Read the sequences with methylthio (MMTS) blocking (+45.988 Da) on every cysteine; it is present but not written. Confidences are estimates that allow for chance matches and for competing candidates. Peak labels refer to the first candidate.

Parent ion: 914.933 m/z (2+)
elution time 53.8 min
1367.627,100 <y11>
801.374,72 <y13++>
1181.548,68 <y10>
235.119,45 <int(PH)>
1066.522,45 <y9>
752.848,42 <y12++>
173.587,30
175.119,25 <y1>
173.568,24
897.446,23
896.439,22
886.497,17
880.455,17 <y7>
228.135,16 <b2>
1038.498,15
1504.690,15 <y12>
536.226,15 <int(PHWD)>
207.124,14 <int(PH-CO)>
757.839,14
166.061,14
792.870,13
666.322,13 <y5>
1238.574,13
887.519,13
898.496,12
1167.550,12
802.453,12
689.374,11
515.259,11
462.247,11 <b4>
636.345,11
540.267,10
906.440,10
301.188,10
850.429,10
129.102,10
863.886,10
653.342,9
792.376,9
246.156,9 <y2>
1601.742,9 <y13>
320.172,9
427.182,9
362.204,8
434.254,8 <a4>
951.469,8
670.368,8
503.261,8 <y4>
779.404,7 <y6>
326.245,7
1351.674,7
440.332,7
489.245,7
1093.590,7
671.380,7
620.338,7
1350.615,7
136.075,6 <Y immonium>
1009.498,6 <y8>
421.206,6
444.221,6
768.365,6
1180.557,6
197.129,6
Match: LNPHWDGETLYQEAR (confidence 99%)
Calculated mass: 1827.8540 Da
Bonds covered: 12 of 14
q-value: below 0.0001
Residues whose order the peaks leave open: L1-N2, Q12-E13

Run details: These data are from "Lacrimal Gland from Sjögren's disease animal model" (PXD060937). The material is from Mus musculus. Experimental condition: material: lacrimal gland; strain: NOR/LtJ (NOD-derived); health: Sjögren's disease model (dry eye); time: 38 weeks of age; extract: urea lysate, S-Trap tryptic digest. The protease used was trypsin. These are HCD spectra acquired on Orbitrap Fusion ETD.